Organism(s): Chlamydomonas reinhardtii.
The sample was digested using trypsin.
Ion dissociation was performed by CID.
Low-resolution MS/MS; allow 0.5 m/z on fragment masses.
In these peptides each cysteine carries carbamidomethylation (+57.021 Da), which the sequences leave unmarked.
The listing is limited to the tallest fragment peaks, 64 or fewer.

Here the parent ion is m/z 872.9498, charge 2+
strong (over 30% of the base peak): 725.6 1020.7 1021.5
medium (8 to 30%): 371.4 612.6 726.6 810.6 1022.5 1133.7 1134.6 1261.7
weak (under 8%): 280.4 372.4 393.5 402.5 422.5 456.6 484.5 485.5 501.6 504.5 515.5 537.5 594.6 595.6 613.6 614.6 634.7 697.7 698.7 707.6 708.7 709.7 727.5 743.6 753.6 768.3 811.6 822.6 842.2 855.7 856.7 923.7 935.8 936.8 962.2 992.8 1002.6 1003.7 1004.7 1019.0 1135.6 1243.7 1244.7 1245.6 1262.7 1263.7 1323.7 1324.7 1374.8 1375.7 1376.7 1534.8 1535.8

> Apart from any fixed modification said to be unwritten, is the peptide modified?
Nope.

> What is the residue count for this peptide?
Length: 15 residues.

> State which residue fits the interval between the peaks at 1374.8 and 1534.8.
The residue mass of cysteine (C) with carbamidomethylation is 160.0, which matches the gap of 160.0.

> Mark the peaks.
537.5,y4
753.6,y6 +SE
810.6,y7 +G
1020.7,y9 +PI
1133.7,y10 +I
1261.7,y11 +Q
1374.8,y12 +I
1534.8,y13 +C
768.3,y13^2
371.4,b3 +PLC
484.5,b4 +I
612.6,b5 +Q
725.6,b6 +I
935.8,b8 +PI
1002.6,y9-H2O
1244.7,y11-NH3
595.6,b5-NH3
708.7,b6-NH3
697.7,a6
372.4,b3 13C
485.5,b4 13C
613.6,b5 13C
709.7,b6-NH3 13C
726.6,b6 13C
811.6,y7 13C
936.8,b8 13C
1021.5,y9 13C
1134.6,y10 13C
1245.6,y11-NH3 13C
1262.7,y11 13C
1375.7,y12 13C
1535.8,y13 13C

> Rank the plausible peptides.
1. PLCIQIPIGSEDQFK, probability 99%

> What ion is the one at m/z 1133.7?
m/z 1133.7 corresponds to y10, i.e. the last 10 residues (IPIGSEDQFK), charge 1+.

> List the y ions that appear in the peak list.
y4, y6, y7, y9, y10, y11, y12 and y13.

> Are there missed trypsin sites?
Zero.

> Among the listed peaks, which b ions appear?
b3, b4, b5, b6 and b8.